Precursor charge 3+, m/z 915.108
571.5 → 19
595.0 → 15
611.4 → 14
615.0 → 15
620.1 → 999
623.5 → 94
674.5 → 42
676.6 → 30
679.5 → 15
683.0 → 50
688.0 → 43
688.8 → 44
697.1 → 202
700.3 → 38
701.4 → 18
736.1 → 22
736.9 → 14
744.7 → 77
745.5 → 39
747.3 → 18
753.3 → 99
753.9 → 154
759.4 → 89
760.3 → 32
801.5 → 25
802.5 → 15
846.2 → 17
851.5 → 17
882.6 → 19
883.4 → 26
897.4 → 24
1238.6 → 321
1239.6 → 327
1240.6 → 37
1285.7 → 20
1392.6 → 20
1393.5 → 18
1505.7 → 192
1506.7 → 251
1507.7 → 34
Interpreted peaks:
700.3 y6
801.5 y7
1238.6 y11
620.1 y11²⁺
676.6 y12²⁺
759.4 b5
623.5 b10²⁺
1392.6 b11
697.1 b11²⁺
1505.7 b12
753.3 b12²⁺
883.4 y16-H2O²⁺
688.0 b11-H2O²⁺
701.4 y6 M+1
760.3 b5 M+1
802.5 y7 M+1
1393.5 b11 M+1
Sequences that fit:
#1 (+229.16)-DNSNVSNNNGFIPPNETPEEAVR: 90%
Theoretical neutral mass: 2742.3048 Da
Matched intensity: 64%
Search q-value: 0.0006
Source protein: E3 ubiquitin-protein ligase RNF139 (RNF139, Q8WU17)
Residues: 597-619
Species: Homo sapiens
Order taken from the database: D1-V5, S6-G10, P13-E16, P18-R23

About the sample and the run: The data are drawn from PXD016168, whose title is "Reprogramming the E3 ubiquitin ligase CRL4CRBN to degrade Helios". The sample is from Homo sapiens. Experimental condition: run type: fraction series; strain: Jurkat; material: cells; health: T-cell acute lymphoblastic leukemia cell line; time: 4 hours; tmt channels: vehicle (DMSO) x3, ALV1 1 µM, ALV2 1 µM; fraction: 4. The proteins were cleaved with trypsin. Run on Orbitrap Fusion Lumos, fragmented with CID. The fragment scans are low resolution (about ±0.5 m/z).